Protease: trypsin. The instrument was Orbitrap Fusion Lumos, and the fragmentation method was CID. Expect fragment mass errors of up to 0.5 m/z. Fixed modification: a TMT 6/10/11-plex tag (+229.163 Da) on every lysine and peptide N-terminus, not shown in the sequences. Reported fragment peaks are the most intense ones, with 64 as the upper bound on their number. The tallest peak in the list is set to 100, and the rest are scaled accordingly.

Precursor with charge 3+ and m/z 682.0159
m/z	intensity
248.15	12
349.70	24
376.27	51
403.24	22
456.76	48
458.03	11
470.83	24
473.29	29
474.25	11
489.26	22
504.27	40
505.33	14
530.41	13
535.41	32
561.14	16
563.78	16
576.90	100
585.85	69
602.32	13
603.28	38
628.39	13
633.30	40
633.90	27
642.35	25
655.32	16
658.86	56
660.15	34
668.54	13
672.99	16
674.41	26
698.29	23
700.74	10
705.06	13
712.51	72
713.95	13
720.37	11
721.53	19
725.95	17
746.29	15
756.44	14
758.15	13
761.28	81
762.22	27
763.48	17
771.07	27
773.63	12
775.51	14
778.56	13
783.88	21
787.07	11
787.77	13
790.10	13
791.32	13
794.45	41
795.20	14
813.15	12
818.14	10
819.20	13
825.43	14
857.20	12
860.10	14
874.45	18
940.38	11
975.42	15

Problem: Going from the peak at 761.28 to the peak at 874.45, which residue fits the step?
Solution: The observed gap, 113.17, agrees with the residue mass of leucine or isoleucine (L/I), 113.08.

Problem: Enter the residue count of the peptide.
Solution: Number of residues: 16.

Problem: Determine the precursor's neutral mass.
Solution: 2043.026 Da, which is the difference m/z − 1.00728 multiplied by 3.

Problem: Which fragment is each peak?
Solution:
mz,ion
349.70,b_4^2
403.24,y_3
470.83,b_6^2
504.27,y_4
505.33,y_4+i
535.41,b_7^2
576.90,b_8-H2O^2
585.85,b_8^2
603.28,y_5
633.30,b_9-H2O^2
642.35,b_9^2
674.41,y_6
698.29,b_4
712.51,b_11-H2O^2
721.53,b_11^2
761.28,y_7
762.22,y_7+i
771.07,b_12^2
874.45,y_8
940.38,b_6
975.42,y_9

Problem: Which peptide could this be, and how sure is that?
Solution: MAEHLEETLSAVTNNR, probability 0.99

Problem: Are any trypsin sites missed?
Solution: No missed sites.